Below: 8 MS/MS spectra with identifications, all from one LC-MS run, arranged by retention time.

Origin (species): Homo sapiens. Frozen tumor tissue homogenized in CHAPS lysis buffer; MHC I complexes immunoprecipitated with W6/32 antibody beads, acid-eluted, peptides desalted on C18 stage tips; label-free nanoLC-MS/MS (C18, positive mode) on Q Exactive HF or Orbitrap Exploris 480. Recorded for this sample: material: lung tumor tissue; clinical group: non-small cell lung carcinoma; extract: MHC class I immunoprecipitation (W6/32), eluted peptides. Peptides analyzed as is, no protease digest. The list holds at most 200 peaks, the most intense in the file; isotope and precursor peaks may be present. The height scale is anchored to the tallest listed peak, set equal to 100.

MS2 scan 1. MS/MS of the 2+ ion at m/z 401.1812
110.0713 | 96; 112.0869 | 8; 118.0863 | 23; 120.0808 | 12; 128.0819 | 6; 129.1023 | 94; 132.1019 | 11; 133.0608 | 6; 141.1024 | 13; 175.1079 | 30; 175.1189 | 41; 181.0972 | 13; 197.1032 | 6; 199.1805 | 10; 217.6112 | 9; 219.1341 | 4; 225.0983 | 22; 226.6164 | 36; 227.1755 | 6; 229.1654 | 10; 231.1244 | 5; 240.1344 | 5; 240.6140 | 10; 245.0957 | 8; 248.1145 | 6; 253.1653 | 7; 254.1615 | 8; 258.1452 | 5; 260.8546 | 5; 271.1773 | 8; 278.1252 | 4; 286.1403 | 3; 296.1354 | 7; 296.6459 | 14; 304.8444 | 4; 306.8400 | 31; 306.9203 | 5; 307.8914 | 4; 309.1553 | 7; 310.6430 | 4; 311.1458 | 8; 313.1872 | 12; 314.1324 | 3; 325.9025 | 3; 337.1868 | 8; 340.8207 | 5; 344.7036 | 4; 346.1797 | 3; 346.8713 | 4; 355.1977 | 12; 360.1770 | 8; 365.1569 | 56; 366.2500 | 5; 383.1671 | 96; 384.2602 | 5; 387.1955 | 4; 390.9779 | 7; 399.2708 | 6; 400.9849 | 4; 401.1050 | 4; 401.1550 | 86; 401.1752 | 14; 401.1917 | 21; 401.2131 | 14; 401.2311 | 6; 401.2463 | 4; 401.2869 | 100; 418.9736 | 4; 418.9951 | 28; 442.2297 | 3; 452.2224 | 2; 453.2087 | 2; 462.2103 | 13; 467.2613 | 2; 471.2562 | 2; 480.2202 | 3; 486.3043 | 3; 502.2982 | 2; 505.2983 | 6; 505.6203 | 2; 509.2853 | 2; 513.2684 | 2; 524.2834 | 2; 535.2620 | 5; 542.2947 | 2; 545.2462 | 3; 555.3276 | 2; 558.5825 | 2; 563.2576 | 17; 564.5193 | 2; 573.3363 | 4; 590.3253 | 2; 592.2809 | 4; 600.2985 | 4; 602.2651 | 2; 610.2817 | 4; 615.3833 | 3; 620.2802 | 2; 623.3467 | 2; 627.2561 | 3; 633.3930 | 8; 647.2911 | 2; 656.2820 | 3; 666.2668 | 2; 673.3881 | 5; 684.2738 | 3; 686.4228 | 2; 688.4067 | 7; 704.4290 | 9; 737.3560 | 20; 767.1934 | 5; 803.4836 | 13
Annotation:
y1: 118.0863
y2: 175.1079
b2: 225.0983
b3: 296.1354
b4: 383.1671
b5: 480.2202
b5++: 240.6140
b6: 627.2561
b6++: 314.1324
b7: 684.2738
y3-CH4SO: 258.1452
y4-CH4SO: 355.1977
y5-CH4SO: 442.2297
y6-CH4SO: 513.2684
y7-CH4SO: 600.2985
b3-H2O: 278.1252
b4-H2O: 365.1569
b5-H2O: 462.2103
b6-CH4SO: 563.2576
b7-CH4SO: 620.2802
b7-H2O: 666.2668
a2: 197.1032
a5: 452.2224
a7: 656.2820
imm H: 110.0713
ID: HSASPM[Oxidation]GV (high)
Formula: C32H52N10O12S | Explained intensity: 32% | Cleavages seen: 6 of 7 | From protein: Thromboxane-A synthase (TBXAS1, P24557) | Residues: 287-294 | Residues whose order the peaks leave open: H1-S2

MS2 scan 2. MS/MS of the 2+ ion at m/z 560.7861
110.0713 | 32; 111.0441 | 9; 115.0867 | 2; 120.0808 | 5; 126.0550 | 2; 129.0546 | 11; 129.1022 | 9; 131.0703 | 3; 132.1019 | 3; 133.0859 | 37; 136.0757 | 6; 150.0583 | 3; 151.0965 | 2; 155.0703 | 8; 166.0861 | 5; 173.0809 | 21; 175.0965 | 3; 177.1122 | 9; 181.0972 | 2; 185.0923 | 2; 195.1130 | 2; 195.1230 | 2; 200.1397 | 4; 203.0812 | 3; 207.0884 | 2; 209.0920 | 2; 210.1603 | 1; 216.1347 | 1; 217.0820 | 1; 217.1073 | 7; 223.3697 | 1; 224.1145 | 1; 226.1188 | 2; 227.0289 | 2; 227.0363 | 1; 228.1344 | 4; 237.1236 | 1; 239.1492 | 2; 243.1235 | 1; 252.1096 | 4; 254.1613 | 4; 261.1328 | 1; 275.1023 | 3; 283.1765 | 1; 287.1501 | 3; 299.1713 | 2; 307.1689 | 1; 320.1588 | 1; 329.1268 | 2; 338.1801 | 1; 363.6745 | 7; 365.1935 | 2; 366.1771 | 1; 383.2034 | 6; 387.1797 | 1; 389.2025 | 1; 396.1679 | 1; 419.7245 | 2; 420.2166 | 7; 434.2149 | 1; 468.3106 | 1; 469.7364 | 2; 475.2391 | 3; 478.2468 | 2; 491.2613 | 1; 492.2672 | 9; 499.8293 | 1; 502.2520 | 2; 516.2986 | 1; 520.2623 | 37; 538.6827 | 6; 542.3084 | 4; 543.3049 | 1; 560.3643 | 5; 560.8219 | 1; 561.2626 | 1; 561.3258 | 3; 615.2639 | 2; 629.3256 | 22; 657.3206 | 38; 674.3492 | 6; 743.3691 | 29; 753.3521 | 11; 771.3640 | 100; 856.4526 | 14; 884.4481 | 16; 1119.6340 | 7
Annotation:
y1: 166.0861
y2: 237.1236
b2: 254.1613
b3: 383.2034
b4: 520.2623
b5: 657.3206
b6: 771.3640
b7: 884.4481
b8++: 478.2468
b3-H2O: 365.1935
b3-NH3: 366.1771
b4-H2O: 502.2520
b5-H2O++: 320.1588
b6-H2O: 753.3521
b8-NH3++: 469.7364
a4: 492.2672
a5: 629.3256
a6: 743.3691
a7: 856.4526
int(NL-CO): 200.1397
int(HN-CO): 224.1145
int(NL): 228.1344
int(HN): 252.1096
int(NLA): 299.1713
int(PEHHN): 615.2639
imm H: 110.0713
imm F: 120.0808
ID: RPEHHNLAF (high)
Formula: C50H73N17O13 | Explained intensity: 60% | Cleavages seen: 7 of 8 | From protein: Zinc finger SWIM domain-containing protein 8 (ZSWIM8, A7E2V4) | Residues: 847-855 | Residues whose order the peaks leave open: R1-P2

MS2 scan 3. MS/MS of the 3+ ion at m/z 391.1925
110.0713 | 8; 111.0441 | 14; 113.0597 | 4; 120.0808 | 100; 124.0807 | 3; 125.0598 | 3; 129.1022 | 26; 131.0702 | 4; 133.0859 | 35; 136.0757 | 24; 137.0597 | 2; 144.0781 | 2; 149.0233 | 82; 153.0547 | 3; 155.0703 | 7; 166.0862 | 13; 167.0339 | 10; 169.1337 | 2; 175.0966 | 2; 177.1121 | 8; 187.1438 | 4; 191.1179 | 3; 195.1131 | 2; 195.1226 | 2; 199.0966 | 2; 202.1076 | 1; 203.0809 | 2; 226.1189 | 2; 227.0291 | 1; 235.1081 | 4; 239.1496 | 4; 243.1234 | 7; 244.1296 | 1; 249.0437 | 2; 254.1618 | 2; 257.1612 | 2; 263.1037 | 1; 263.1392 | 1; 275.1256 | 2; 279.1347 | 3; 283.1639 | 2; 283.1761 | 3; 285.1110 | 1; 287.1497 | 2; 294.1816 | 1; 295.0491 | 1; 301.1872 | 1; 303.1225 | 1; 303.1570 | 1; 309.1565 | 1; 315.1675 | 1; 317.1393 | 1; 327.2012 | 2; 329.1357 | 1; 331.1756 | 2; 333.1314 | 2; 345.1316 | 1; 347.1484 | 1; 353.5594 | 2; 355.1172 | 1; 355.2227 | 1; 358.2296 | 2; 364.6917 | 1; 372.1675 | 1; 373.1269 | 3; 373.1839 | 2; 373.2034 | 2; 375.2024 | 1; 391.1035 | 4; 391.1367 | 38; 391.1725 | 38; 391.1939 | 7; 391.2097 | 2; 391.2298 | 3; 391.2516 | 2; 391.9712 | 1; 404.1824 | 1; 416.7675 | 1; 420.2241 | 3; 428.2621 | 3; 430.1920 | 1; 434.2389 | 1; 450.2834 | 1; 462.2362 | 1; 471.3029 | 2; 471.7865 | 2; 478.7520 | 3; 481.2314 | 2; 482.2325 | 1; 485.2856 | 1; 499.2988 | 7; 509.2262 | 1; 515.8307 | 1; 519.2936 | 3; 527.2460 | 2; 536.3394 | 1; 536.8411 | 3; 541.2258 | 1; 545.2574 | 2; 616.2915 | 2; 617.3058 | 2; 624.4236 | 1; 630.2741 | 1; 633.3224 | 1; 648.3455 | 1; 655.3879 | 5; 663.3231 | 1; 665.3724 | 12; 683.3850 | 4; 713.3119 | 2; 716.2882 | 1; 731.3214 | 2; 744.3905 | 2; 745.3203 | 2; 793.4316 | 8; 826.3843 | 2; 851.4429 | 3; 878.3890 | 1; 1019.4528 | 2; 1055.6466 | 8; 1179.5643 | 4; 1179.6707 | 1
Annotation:
y1: 166.0862
b3: 301.1872
b5: 545.2574
b6: 616.2915
b7: 744.3905
b3-H2O: 283.1761
b5-H2O: 527.2460
precursor+++: 391.1939
int(DAK): 315.1675
int(DAKD): 430.1920
int(AKDF): 462.2362
imm F: 120.0808
ID: KTAEDAKDFF (high)
Formula: C53H78N12O18 | Explained intensity: 21% | Cleavages seen: 5 of 9 | From protein: Prefoldin subunit 5 (PFDN5, Q99471) | Residues: 94-103 | Residues whose order the peaks leave open: K1-A3, E4-D5, D8-F9

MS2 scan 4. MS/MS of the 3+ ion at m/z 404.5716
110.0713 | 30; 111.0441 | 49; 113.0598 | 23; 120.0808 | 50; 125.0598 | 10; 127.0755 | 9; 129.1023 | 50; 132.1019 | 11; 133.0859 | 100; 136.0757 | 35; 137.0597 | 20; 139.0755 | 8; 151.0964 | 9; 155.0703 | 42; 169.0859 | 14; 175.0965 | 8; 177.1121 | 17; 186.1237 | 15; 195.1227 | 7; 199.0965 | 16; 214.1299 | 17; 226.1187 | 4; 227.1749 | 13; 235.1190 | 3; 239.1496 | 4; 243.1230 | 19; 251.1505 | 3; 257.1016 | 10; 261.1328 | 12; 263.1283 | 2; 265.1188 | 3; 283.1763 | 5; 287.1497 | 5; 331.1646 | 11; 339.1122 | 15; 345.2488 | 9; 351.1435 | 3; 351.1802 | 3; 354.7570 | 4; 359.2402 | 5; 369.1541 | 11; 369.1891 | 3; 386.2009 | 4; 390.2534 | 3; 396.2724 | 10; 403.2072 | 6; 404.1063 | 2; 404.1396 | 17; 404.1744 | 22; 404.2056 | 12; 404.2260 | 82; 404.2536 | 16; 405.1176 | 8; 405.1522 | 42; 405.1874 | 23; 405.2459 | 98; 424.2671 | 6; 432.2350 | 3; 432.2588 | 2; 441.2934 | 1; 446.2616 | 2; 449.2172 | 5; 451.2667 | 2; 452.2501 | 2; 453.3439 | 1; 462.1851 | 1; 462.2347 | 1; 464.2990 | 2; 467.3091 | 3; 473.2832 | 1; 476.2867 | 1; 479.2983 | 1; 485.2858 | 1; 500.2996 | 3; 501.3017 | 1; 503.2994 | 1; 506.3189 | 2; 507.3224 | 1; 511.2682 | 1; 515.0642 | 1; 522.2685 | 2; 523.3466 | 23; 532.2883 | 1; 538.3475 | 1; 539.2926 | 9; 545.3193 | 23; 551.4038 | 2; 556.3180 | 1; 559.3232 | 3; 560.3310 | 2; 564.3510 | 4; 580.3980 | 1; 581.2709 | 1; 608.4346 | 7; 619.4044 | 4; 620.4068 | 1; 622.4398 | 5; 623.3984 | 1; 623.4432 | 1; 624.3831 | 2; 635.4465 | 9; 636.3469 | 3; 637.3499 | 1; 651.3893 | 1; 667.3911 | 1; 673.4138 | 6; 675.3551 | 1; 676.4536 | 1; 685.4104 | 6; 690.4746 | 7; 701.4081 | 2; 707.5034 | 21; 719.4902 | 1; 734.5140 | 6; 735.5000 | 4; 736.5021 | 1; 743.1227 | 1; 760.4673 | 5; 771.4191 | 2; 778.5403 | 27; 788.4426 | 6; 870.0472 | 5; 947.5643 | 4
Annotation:
y1: 132.1019
y3: 359.2402
y4: 545.3193
y5: 673.4138
y6: 788.4426
y7++: 451.2667
b2: 214.1299
b4: 424.2671
b5: 539.2926
b6: 667.3911
y6-NH3: 771.4191
b5-NH3: 522.2685
b9-NH3++: 532.2883
a4: 396.2724
ID: RGPLDKWRAL (fairly high)
Formula: C55H90N18O13 | Explained intensity: 8% | Cleavages seen: 7 of 9 | From protein: Large ribosomal subunit protein uL16 (RPL10, P27635) | Residues: 203-212 | Residues whose order the peaks leave open: R1-G2, R8-A9

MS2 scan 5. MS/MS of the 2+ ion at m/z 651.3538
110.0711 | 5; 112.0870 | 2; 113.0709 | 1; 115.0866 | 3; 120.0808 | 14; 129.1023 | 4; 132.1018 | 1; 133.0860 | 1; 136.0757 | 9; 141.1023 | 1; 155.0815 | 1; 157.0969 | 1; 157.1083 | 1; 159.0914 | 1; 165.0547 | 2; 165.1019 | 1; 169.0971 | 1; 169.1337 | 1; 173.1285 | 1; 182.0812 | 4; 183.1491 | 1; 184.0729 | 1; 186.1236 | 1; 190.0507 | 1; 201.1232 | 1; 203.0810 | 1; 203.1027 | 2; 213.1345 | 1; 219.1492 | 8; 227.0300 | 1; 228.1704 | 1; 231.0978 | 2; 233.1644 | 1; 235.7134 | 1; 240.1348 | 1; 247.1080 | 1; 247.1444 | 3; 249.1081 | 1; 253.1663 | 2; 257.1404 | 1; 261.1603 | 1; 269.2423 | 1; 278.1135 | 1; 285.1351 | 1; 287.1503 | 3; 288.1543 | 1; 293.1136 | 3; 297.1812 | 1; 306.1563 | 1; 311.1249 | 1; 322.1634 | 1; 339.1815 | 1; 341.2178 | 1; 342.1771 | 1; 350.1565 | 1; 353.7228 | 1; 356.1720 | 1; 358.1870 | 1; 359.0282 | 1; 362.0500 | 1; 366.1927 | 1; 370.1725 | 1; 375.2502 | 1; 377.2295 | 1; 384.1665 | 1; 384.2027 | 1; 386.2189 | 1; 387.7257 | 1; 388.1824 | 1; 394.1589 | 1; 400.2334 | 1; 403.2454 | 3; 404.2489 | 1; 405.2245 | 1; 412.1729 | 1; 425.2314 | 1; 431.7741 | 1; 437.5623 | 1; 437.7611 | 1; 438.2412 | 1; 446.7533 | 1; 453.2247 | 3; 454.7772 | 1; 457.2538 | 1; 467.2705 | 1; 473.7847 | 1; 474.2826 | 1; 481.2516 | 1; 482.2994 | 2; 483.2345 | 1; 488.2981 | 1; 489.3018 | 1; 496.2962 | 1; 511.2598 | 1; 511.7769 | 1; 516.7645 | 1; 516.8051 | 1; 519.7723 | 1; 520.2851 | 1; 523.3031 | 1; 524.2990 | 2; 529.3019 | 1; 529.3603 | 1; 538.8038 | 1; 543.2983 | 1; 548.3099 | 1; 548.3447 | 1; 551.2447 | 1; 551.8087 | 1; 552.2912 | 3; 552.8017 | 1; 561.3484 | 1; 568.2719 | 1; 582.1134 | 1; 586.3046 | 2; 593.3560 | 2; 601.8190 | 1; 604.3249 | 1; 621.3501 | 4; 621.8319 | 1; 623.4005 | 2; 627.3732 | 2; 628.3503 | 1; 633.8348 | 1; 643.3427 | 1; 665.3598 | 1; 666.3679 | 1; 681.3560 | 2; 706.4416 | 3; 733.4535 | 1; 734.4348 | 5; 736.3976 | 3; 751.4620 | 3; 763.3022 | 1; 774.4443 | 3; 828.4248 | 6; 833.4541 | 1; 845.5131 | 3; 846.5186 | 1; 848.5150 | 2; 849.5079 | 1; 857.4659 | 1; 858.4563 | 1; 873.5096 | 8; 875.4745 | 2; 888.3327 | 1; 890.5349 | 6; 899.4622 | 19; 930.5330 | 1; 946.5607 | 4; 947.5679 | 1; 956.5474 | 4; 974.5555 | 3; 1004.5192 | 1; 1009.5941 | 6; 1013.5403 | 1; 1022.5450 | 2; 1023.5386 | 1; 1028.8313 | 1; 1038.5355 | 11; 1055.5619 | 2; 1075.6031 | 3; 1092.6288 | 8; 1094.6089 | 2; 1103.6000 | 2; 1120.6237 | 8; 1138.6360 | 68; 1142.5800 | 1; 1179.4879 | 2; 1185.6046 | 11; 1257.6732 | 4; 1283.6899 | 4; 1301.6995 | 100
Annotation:
y1: 182.0812
y2: 311.1249
y3: 412.1729
y4: 568.2719
y5: 681.3560
y6: 828.4248
y7: 899.4622
y8: 1055.5619
y9++: 601.8190
b2: 247.1444
b3: 403.2454
b4: 474.2826
b5: 621.3501
b6: 734.4348
b7: 890.5349
b8++: 496.2962
b9: 1120.6237
y2-H2O: 293.1136
y3-H2O: 394.1589
y4-NH3: 551.2447
y8-NH3: 1038.5355
y8-NH3++: 519.7723
y9-NH3: 1185.6046
b3-NH3: 386.2189
b4-NH3: 457.2538
b5-NH3: 604.3249
b7-NH3: 873.5096
b8-NH3: 974.5555
b9-NH3: 1103.6000
b9-H2O++: 551.8087
a2: 219.1492
a3: 375.2502
a5: 593.3560
a6: 706.4416
a9: 1092.6288
precursor: 1301.6995
int(RAFL): 488.2981
imm R-NH3: 112.0870
imm F: 120.0808
imm Y: 136.0757
b3 M+1: 404.2489
int(RAFL) M+1: 489.3018
ID: VFRAFLRTEY (high)
Formula: C62H92N16O15 | Explained intensity: 55% | Cleavages seen: 9 of 9 | From protein: Regulator of G-protein signaling 19 (RGS19, P49795) | Residues: 103-112 | Residues whose order the peaks leave open: none

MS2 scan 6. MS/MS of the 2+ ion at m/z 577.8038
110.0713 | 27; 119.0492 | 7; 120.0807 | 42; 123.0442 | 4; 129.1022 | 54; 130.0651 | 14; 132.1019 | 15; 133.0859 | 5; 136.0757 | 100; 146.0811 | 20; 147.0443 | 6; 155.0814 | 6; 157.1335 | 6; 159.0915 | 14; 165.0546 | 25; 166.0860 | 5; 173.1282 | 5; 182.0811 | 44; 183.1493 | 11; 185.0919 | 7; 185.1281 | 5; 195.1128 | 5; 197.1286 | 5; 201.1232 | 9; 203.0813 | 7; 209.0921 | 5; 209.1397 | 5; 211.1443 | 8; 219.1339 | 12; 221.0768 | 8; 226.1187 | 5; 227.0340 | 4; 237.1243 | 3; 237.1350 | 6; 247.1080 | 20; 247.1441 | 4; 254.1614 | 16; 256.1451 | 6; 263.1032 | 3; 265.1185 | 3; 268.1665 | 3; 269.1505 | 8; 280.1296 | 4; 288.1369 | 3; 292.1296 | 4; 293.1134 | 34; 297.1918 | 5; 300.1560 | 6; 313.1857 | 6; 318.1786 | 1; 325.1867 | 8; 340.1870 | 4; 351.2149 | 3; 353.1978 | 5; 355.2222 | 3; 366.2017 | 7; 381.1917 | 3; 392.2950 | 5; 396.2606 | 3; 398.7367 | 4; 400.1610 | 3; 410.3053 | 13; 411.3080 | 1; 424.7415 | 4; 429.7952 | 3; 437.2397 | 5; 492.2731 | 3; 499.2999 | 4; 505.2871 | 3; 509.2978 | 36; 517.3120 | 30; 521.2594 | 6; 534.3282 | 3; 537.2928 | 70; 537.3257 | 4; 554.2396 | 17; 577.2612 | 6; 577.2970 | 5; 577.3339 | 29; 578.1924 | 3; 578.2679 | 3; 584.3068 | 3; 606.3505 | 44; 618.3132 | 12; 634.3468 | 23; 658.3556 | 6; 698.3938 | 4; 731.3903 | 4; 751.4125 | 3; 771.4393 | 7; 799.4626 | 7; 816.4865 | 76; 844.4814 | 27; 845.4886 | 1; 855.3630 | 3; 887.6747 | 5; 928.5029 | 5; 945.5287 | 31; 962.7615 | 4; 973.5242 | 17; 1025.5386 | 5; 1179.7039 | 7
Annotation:
y1: 182.0811
y4: 521.2594
y5: 618.3132
b2: 254.1614
b3: 351.2149
b4: 537.2928
b4++: 269.1505
b5: 634.3468
b6: 731.3903
b6++: 366.2017
b7: 844.4814
b8: 973.5242
y2-H2O: 293.1134
b2-NH3: 237.1350
a4: 509.2978
a5: 606.3505
a7: 816.4865
a8: 945.5287
int(PLE): 340.1870
int(PPW): 381.1917
int(PPLE): 437.2397
imm Y: 136.0757
imm W: 159.0915
b7 M+1: 845.4886
ID: RPPWPPLEY (high)
Formula: C57H79N13O13 | Explained intensity: 48% | Cleavages seen: 7 of 8 | From protein: Breakpoint cluster region protein (BCR, P11274) | Residues: 268-276 | Residues whose order the peaks leave open: R1-P2

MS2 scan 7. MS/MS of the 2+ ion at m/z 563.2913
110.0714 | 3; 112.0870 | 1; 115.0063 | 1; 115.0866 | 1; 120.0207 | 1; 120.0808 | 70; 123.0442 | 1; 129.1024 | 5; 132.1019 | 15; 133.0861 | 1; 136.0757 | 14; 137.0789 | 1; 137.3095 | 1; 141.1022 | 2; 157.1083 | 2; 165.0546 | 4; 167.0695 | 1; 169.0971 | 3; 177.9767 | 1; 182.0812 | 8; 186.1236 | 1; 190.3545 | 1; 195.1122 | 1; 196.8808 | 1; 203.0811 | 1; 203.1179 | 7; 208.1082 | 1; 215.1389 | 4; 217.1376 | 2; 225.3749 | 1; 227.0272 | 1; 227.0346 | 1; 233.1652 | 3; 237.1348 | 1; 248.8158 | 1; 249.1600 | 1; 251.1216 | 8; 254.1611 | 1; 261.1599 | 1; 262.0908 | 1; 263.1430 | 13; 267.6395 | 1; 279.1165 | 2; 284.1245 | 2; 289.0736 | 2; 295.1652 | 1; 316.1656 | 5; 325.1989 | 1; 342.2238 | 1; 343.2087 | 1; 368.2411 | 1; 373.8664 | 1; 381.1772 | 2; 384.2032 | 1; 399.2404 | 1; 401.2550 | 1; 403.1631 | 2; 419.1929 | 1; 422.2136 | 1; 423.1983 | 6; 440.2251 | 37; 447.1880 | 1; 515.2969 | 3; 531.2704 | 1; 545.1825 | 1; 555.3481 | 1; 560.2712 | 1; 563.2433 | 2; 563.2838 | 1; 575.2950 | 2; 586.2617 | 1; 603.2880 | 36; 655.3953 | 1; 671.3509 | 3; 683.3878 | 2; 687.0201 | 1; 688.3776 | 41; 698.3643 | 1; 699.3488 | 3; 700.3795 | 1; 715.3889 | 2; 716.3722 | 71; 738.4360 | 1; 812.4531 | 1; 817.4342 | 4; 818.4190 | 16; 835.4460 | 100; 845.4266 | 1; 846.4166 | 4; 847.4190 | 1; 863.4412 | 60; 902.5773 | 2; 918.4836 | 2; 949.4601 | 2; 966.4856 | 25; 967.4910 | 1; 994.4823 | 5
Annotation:
y1: 132.1019
y2: 263.1430
b2: 254.1611
b3: 325.1989
b4: 440.2251
b5: 603.2880
b6: 716.3722
b7: 863.4412
b8: 994.4823
b2-NH3: 237.1348
b4-H2O: 422.2136
b4-NH3: 423.1983
b5-NH3: 586.2617
b6-H2O: 698.3643
b6-NH3: 699.3488
b7-H2O: 845.4266
b7-NH3: 846.4166
a5: 575.2950
a6: 688.3776
a7: 835.4460
a8: 966.4856
int(PA-CO): 141.1022
int(PA): 169.0971
int(LF-CO): 233.1652
int(FM-CO): 251.1216
int(LF): 261.1599
int(FM): 279.1165
int(PAD): 284.1245
int(PADY): 447.1880
int(PADYL): 560.2712
imm R-NH3: 112.0870
imm F: 120.0808
imm Y: 136.0757
imm Y M+1: 137.0789
b7-NH3 M+1: 847.4190
a8 M+1: 967.4910
ID: RPADYLFML (high)
Formula: C53H80N12O13S | Explained intensity: 82% | Cleavages seen: 7 of 8 | From protein: Derlin-1 (DERL1, Q9BUN8) | Residues: 94-102 | Residues whose order the peaks leave open: R1-P2

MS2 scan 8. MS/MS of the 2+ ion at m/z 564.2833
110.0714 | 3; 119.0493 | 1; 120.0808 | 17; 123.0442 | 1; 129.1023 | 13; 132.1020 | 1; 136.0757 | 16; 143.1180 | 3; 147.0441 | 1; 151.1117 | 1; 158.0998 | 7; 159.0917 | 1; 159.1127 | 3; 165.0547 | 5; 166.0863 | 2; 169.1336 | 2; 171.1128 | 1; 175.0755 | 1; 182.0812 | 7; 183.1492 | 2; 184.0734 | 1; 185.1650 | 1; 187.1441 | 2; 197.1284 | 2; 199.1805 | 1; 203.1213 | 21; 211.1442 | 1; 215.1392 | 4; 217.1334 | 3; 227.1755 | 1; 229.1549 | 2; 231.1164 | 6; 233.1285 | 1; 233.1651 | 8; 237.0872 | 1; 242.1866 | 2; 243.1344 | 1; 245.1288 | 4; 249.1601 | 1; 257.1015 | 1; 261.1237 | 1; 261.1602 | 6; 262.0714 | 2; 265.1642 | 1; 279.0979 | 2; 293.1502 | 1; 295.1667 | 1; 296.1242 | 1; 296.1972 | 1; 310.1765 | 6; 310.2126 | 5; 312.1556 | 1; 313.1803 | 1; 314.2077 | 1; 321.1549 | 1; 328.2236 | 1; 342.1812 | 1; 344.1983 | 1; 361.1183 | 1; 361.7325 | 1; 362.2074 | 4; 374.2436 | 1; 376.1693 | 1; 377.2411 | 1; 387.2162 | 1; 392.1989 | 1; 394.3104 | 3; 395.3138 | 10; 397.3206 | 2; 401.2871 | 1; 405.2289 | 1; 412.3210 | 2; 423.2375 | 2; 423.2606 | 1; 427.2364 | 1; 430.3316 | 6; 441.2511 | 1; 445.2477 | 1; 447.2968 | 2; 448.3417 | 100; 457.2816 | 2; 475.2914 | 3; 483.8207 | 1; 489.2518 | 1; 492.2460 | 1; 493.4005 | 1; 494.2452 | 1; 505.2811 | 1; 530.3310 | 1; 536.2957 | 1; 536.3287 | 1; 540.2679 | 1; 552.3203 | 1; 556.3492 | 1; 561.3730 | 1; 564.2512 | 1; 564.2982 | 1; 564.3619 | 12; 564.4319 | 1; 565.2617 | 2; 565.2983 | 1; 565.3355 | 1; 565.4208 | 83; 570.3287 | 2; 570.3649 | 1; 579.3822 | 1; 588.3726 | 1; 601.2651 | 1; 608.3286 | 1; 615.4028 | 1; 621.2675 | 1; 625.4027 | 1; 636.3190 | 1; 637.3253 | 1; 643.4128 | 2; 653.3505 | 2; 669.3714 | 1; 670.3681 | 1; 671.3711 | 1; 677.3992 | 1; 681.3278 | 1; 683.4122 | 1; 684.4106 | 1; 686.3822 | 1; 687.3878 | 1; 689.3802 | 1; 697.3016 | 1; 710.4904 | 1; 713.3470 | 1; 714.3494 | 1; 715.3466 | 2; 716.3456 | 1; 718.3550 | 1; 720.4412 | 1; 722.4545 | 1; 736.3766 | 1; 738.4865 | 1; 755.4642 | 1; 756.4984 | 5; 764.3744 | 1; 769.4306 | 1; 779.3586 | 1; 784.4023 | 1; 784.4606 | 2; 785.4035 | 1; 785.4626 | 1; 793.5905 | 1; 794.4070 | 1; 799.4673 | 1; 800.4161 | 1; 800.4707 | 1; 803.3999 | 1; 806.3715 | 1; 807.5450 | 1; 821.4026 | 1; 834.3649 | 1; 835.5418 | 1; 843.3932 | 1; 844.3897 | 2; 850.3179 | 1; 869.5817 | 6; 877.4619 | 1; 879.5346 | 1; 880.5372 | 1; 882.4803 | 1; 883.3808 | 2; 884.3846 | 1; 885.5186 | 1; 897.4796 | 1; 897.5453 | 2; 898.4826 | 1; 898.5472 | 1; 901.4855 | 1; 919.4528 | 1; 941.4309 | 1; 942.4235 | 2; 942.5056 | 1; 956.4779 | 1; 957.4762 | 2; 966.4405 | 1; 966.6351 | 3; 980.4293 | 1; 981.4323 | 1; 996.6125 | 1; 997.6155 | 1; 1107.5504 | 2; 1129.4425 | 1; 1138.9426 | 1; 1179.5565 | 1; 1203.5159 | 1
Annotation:
y1: 182.0812
y2: 296.1242
y4: 492.2460
y6: 736.3766
b2: 261.1602
b3: 392.1989
b4: 489.2518
b5: 636.3190
y2-NH3: 279.0979
a2: 233.1651
a5: 608.3286
imm F: 120.0808
imm Y: 136.0757
b5 M+1: 637.3253
ID: FLMPFPVNY (fairly high)
Formula: C57H78N10O12S | Explained intensity: 12% | Cleavages seen: 6 of 8 | From protein: Presequence protease, mitochondrial (PITRM1, Q5JRX3) | Residues: 857-865 | Residues whose order the peaks leave open: F1-L2, P6-V7
Probable second peptide in the scan: MVLTIFIKY/2 at m/z 564.33, with b2 231.1164, y2 310.1765, b3 344.1983, y3 423.2606, b4 445.2477, y4 570.3287, y5 683.4122, y6 784.4606, y7 897.5453, y8 996.6125